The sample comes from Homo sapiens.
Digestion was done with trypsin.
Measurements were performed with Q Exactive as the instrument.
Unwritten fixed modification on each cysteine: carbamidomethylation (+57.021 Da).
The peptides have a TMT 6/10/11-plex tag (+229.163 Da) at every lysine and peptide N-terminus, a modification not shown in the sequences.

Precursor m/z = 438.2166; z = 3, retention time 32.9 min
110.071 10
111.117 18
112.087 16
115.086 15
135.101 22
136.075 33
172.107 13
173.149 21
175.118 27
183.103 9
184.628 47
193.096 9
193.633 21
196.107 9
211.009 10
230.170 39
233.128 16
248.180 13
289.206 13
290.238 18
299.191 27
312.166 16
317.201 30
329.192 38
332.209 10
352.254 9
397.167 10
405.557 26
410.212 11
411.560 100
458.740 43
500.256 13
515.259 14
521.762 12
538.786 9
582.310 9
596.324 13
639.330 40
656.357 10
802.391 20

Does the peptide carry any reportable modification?
Yes, this peptide has phosphorylation on S1.

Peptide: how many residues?
Number of residues: 10.

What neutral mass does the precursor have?
The calculation (m/z − 1.00728) × 3 returns 1311.628 Da.

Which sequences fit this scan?
S[+79.9663]PYGGGRPGR (0.99)

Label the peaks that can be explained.
imm. R-NH3 at 112.087, imm. Y at 136.075, y1 at 175.118, whole tag at 230.170, y3-NH3 at 312.166, y3 at 329.192, b1 at 397.167, precursor-H3PO4³⁺ at 405.557, y8²⁺ at 410.212, y9²⁺ at 458.740, y6-NH3 at 582.310, y7-NH3 at 639.330, y7 at 656.357, y8-NH3 at 802.391

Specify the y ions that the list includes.
y1, y3, y7, y8 and y9.

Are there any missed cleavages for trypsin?
There are none.